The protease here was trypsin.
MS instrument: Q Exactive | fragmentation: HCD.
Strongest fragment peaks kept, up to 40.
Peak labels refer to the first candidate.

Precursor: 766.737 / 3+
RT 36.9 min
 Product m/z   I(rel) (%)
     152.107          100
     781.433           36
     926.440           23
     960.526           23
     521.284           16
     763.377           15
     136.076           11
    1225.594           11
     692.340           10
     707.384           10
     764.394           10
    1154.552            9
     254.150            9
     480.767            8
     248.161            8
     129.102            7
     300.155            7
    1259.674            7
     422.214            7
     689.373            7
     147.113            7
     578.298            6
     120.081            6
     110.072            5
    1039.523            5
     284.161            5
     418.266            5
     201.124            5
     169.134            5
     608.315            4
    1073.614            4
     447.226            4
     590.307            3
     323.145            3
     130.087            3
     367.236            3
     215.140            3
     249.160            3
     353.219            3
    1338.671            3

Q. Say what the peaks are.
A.
110.07,imm H
129.10,y1-H2O
130.09,y1-NH3
136.08,imm Y
147.11,y1
201.12,y4-NH3(2+)
215.14,int(IT)
248.16,y2
254.15,int(GK(cr))
300.16,int(IAD)
323.15,b3
353.22,int(VGK(cr))
367.24,int(GK(cr)I)
418.27,y4
422.21,b4
480.77,b9(2+)
521.28,b5
578.30,y5
590.31,b6-H2O
608.32,b6
689.37,b7-H2O
692.34,y6
707.38,b7
763.38,y7
926.44,y8
960.53,b9
1039.52,y9
1073.61,b10
1154.55,y10
1225.59,y11
1259.67,b12
1338.67,y12

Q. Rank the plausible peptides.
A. HGQVVSVGK(cr)IADIYANC(cam)GITK
Certainty: secure

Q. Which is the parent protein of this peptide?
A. Phosphopentomutase (deoB, P0A6K8), residues 251 to 271.

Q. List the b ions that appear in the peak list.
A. b3, b4, b5, b6, b7, b9, b10 and b12.